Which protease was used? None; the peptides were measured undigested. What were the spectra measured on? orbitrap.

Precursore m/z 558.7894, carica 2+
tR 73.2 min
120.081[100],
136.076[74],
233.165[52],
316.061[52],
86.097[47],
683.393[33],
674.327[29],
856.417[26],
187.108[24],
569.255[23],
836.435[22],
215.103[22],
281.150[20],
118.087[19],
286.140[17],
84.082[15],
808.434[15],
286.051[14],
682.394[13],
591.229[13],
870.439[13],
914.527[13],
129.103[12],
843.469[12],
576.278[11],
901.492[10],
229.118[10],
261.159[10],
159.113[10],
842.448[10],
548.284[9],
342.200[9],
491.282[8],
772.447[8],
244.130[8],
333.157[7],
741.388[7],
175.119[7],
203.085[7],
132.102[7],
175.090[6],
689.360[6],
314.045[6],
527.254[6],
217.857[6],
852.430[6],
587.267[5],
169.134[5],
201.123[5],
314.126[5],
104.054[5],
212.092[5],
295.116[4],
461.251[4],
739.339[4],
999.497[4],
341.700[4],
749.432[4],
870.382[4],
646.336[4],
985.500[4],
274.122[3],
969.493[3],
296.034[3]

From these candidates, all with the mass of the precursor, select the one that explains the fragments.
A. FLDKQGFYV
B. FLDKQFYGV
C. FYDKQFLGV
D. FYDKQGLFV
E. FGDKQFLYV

A, FLDKQGFYV.

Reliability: 99%
Ions assigned: 118.09 -> y1 +V | 281.15 -> y2 +Y | 741.39 -> y6 | 856.42 -> y7 +D | 969.49 -> y8 +L | 261.16 -> b2 +FL | 689.36 -> b6 | 836.44 -> b7 +F | 999.50 -> b8 +Y | 244.13 -> b4-NH3++ | 233.17 -> a2 | 808.43 -> a7 | 201.12 -> int. LD-CO | 229.12 -> int. LD | 333.16 -> int. QGF | 461.25 -> int. KQGF | 84.08 -> K-NH3 immonium | 86.10 -> L/I immonium | 120.08 -> F immonium | 136.08 -> Y immonium